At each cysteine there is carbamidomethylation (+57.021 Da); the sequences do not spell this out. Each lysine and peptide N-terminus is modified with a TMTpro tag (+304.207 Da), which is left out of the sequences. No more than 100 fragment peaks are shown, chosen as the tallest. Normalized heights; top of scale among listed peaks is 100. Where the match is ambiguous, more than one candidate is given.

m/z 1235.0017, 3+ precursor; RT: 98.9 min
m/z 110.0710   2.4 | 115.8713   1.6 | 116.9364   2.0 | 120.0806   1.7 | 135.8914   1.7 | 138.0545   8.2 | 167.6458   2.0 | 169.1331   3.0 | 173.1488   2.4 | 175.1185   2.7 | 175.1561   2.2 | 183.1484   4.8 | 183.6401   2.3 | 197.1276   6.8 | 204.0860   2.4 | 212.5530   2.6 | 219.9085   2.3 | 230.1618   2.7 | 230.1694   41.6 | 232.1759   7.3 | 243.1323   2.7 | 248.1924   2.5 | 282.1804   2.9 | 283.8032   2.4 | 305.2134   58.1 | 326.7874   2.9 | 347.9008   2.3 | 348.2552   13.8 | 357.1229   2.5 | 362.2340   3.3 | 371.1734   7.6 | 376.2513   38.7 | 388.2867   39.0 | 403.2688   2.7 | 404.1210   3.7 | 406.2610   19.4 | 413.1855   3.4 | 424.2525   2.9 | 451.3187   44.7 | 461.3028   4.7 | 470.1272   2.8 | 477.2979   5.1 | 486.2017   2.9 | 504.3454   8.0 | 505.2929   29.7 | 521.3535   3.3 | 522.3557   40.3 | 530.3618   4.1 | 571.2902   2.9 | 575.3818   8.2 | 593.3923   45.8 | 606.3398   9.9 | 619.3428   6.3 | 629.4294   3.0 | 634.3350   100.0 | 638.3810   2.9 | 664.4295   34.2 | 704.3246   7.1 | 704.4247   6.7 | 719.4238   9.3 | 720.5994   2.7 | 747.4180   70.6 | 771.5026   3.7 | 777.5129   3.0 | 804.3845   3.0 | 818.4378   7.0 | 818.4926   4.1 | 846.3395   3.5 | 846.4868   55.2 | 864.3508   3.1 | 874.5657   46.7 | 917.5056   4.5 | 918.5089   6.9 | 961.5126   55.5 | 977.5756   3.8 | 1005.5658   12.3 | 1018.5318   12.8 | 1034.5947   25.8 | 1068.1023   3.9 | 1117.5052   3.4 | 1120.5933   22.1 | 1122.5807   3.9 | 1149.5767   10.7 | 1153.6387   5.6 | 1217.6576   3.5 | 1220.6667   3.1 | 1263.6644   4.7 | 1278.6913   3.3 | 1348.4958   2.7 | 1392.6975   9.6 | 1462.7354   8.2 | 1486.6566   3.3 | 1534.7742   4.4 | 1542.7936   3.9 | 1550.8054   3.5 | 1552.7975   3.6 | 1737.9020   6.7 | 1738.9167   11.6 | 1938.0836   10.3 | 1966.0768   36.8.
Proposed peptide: AEEIVN(deam)GMIEAAKPVYTQDCPLAAAK 0.99
Mods: deamidation on N6
Molecular formula: C145[13C]21H271N33[15N]6O50S2
Backbone bonds with an ion: 17 of 25
Protein's organism: Mus musculus
Neutral mass: 3701.983 Da
Ions assigned:
| m/z | ion |
|---|---|
| 169.1331 | internal PV-CO |
| 197.1276 | internal PV |
| 243.1323 | internal EI |
| 282.1804 | internal PLA |
| 305.2134 | intact tag |
| 348.2552 | a1 |
| 371.1734 | internal CPL |
| 376.2513 | b1 |
| 404.1210 | internal QDC |
| 424.2525 | internal PLAAA |
| 451.3187 | y1 |
| 477.2979 | a2 |
| 486.2017 | internal DCPL |
| 504.3454 | y2-H2O |
| 505.2929 | b2 |
| 522.3557 | y2 |
| 530.3618 | internal KP |
| 575.3818 | y3-H2O |
| 593.3923 | y3 |
| 606.3398 | a3 |
| 629.4294 | internal KPV |
| 634.3350 | b3 |
| 664.4295 | y4 |
| 704.3246 | internal PVYTQD |
| 704.4247 | internal EAAK |
| 719.4238 | a4 |
| 747.4180 | b4 |
| 777.5129 | y5 |
| 818.4926 | a5 |
| 846.4868 | b5 |
| 874.5657 | y6 |
| 961.5126 | b6 |
| 1018.5318 | b7 |
| 1034.5947 | y7 |
| 1149.5767 | b8 |
| 1462.7354 | b11 |
| 1737.9020 | y13 |
| 1738.9167 | y13 M+1 |
| 1938.0836 | a13 |
| 1966.0768 | b13 |

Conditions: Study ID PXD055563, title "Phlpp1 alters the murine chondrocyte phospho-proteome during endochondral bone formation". Organism: Mus musculus. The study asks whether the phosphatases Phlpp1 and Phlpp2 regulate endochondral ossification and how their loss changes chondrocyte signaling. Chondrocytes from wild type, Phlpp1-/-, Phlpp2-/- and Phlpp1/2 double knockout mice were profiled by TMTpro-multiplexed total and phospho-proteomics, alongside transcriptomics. For digestion, trypsin was used. MS/MS acquired on Orbitrap Fusion Lumos.